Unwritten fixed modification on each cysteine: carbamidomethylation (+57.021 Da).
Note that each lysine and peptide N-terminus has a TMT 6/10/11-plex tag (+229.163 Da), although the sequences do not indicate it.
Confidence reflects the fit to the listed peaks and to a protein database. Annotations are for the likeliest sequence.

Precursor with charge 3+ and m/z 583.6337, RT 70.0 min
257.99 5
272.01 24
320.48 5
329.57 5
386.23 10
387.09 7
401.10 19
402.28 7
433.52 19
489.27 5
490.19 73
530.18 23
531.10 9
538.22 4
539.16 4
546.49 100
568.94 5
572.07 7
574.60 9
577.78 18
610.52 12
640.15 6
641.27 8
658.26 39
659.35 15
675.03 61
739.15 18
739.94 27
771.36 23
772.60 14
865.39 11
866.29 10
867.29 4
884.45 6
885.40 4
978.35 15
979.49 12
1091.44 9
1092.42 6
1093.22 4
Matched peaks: y2 (272.01); y3 (401.10); y4 (530.18); y5 (658.26); y5^2 (329.57); y6 (771.36); y6^2 (386.23); y7 (884.45); b5 (865.39); b6 (978.35); b6^2 (490.19); b7 (1091.44); b7^2 (546.49); b8^2 (610.52); b9^2 (675.03); b10^2 (739.15); y5-18 (640.15); y5-17 (641.27); parent-18^3 (577.78); y3 M+1 (402.28); y4 M+1 (531.10); y5 M+1 (659.35); y7 M+1 (885.40); b7 M+1 (1092.42)
Potential peptides:
* AFCQELLQEEPR, 99%
Modifications: only the fixed ones; Molecular formula: C73[13C]4H122N19[15N]O24S; Share of listed intensity explained: 79%; Backbone bonds with an ion: 6 of 11; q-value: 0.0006; Neutral mass: 1747.879 Da; Residues the ladder does not order: A1-E5, P11-R12

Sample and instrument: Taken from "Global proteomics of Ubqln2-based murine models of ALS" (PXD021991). The study covers Homo sapiens and Mus musculus. Experimental condition: material: hippocampus; tmt channels: Ubqln2 knockout and wild type littermates mixed; method: TMT10-plex SPS-MS3, Orbitrap Fusion; fraction: 1. Cleavage enzyme: trypsin. Peptides were fragmented with CID. Fragments were measured at unit resolution, so match them within 0.5 m/z.